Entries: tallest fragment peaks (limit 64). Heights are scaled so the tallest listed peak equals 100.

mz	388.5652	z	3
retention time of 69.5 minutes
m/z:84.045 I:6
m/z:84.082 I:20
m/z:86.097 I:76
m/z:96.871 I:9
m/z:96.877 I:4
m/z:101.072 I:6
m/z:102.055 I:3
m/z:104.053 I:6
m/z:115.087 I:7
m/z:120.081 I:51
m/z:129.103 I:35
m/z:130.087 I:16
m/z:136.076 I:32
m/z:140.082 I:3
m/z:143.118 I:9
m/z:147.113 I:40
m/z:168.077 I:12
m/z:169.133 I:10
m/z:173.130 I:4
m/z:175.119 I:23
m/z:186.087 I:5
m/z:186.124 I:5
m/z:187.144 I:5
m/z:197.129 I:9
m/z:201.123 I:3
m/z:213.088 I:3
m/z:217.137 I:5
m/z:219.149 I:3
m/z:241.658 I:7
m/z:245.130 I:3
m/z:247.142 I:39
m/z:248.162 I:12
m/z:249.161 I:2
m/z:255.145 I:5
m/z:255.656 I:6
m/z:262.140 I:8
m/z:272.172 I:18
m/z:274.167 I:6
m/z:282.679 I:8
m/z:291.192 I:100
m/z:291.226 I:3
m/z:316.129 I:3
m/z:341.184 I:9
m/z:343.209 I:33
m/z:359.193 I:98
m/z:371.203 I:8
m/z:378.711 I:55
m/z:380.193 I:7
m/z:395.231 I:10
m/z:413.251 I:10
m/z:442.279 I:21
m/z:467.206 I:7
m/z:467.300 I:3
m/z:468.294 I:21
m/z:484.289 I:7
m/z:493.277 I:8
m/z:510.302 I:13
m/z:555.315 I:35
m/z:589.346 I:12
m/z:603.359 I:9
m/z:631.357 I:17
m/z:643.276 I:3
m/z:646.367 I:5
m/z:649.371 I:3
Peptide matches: {"IGKNPVPVPDK": "very strong, 99%"}
Mods: none | Elemental formula: C53H90N14O15 | Calculated monoisotopic mass: 1162.6710 Da | Error: +2.4 ppm | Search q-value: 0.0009 | Measured neutral mass: 1162.674 Da | Order taken from the database: I1-N4, P7-V8
Ions assigned:
- immonium K-NH3, 84.08
- immonium L/I, 86.10
- y(1)-H2O, 129.10
- y(1)-NH3, 130.09
- a(2), 143.12
- y(1), 147.11
- b(5)-NH3(2+), 247.14
- b(5)(2+), 255.66
- y(2), 262.14
- y(3)-H2O, 341.18
- y(3), 359.19
- b(4), 413.25
- b(5)-NH3, 493.28
- b(5), 510.30
- y(5), 555.32

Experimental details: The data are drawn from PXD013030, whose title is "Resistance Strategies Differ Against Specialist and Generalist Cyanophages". The proteins underwent trypsin digestion. Measured on Q Exactive (HCD).